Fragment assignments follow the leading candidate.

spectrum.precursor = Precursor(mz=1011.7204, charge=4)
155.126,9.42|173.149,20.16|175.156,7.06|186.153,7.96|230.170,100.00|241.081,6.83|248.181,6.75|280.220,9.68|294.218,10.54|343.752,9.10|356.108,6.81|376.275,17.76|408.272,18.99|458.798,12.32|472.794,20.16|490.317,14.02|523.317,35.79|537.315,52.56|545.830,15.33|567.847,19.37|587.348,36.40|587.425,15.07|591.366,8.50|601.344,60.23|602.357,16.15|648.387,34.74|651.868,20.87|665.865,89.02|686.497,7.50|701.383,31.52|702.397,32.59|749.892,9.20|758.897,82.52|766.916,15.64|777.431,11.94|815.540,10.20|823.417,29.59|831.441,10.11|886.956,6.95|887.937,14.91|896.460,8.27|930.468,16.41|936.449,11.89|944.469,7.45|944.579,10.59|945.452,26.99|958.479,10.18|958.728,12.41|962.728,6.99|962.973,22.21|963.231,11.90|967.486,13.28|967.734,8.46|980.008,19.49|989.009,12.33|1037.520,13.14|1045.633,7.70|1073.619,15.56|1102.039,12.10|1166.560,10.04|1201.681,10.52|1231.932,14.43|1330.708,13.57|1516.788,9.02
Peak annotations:
y1	376.275
y2	490.317
y3	591.366
y4	648.387
y5	777.431
y6^2	567.847
b1	587.425
b1^2	294.218
b2	686.497
b2^2	343.752
b3	815.540
b3^2	408.272
b4	944.579
b4^2	472.794
b5	1073.619
b5^2	537.315
b6	1201.681
b6^2	601.344
b7^2	665.865
b8^2	701.383
b9	1516.788
b9^2	758.897
b10^2	823.417
b11^2	887.937
b12^2	945.452
y7-H3PO4^2	602.357
y9-H3PO4^2	702.397
y10-H3PO4^2	766.916
y11-H3PO4^2	831.441
b9-H2O^2	749.892
b12-H2O^2	936.449
a5	1045.633
intact tag	230.170
Best hit: (tmt)-K(tmt)VEEEQEADEEDVS(ph)EEEAES(ph)K(tmt)EGTNK(tmt)
Match confidence: very strong, 99%
Elemental formula: C150[13C]16H269N35[15N]4O72P2
Theoretical neutral mass: 4042.8480 Da
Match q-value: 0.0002
Species: Homo sapiens
Measured neutral mass: 4042.852 Da
Residues the ladder does not order: V13-S20

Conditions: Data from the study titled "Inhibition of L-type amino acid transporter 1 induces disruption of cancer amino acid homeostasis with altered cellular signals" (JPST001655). Organism of origin: Homo sapiens. Sample details: material: biliary tract cancer cells; strain: KKU-100; time: 15 min; extract: Fe(III)-IMAC phosphopeptide enrichment. Proteins were subjected to digestion with trypsin. The data come from Q Exactive.